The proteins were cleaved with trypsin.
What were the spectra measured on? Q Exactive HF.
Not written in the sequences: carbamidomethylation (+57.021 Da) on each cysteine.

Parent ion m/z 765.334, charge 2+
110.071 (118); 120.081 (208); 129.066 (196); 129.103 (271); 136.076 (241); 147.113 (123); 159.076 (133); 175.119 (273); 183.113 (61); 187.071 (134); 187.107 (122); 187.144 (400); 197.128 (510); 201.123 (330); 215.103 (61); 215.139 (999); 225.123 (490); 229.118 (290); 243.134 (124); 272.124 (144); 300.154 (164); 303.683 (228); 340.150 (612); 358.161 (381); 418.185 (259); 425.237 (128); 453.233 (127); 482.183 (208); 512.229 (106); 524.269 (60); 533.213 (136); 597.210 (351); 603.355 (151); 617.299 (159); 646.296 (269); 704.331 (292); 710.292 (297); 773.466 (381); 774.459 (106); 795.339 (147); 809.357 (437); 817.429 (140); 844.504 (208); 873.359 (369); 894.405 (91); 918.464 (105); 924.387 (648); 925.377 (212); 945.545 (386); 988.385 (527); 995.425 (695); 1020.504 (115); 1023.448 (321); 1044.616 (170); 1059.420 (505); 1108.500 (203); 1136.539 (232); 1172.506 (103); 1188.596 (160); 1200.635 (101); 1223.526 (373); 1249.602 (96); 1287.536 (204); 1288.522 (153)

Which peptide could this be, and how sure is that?
EIDLADYLDM[Oxidation]CR (confidence 0.99)

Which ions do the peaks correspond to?
y1 +R 175.119
y3 +M[Oxidation]C 482.183
y4 +D 597.210
y5 +L 710.292
y6 +Y 873.359
y7 +D 988.385
y8 +A 1059.420
y9 +L 1172.506
y10 +D 1287.536
b2 +EI 243.134
b3 +D 358.161
y3-64 418.185
y4-64 533.213
y5-64 646.296
y6-64 809.357
y7-64 924.387
y8-64 995.425
b2-18 225.123
b3-18 340.150
b4-18 453.233
b5-18 524.269
a2 215.139
int DLA 300.154
imm(Y) 136.076

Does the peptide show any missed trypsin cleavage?
Missed cleavages: none.